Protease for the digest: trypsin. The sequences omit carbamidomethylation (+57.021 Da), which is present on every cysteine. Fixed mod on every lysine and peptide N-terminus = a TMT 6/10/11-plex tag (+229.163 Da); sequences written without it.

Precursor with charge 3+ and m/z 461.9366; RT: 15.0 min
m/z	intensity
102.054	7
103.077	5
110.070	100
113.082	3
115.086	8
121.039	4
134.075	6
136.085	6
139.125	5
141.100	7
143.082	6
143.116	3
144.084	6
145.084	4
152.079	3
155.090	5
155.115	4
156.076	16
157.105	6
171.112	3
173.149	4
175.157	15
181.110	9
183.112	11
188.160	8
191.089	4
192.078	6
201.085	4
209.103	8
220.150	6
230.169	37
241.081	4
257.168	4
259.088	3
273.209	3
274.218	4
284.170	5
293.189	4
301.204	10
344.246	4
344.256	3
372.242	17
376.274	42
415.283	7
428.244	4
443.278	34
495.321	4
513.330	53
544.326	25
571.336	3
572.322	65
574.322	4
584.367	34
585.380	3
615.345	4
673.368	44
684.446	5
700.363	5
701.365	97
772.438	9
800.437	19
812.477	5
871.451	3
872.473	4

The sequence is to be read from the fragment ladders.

The neutral mass of the precursor (m/z 461.9366, 3+) is 1382.788 Da.

Series: y; read from: C-terminus; start: water plus a proton (19.018):
y1 376.274: +357.256 = K(+229.16)
y2 513.330: +137.056 = H
y3 584.367: +71.037 = A
y5 812.477: +228.110 = maybe D + L/I, or E + V, or M + P; order not shown
Delta (MH+ - last y): 571.32 = a gap of unknown composition

From a start of one proton (1.007), the b ions read from the N-terminal end:
b1 301.204: +300.197 = A with the terminal +229.16
b2 372.242: +71.038 = A
b3 443.278: +71.036 = A
b4 572.322: +129.044 = E
b5 701.365: +129.043 = E
b6 800.437: +99.072 = V
Last b -> MH+ - H2O (whole peptide): 565.35 = a gap of unknown composition

Record: peptide AAAEEVAHK, matched; mass 1382.792 Da, calculated.

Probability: 0.99
Assigned peaks:
| m/z | ion |
|---|---|
| 102.054 | imm. E |
| 110.070 | imm. H |
| 115.086 | internal AA-CO |
| 143.082 | internal AA |
| 143.116 | internal VA-CO |
| 171.112 | internal VA |
| 201.085 | internal AE |
| 209.103 | internal AH |
| 230.169 | whole tag |
| 241.081 | internal EE-H2O |
| 257.168 | y2 2+ |
| 259.088 | internal EE |
| 273.209 | a1 |
| 284.170 | y3-NH3 2+ |
| 301.204 | b1 |
| 344.246 | a2 |
| 372.242 | b2 |
| 376.274 | y1 |
| 415.283 | a3 |
| 443.278 | b3 |
| 495.321 | y2-H2O |
| 513.330 | y2 |
| 544.326 | a4 |
| 572.322 | b4 |
| 584.367 | y3 |
| 673.368 | a5 |
| 701.365 | b5 |
| 772.438 | a6 |
| 800.437 | b6 |
| 812.477 | y5 |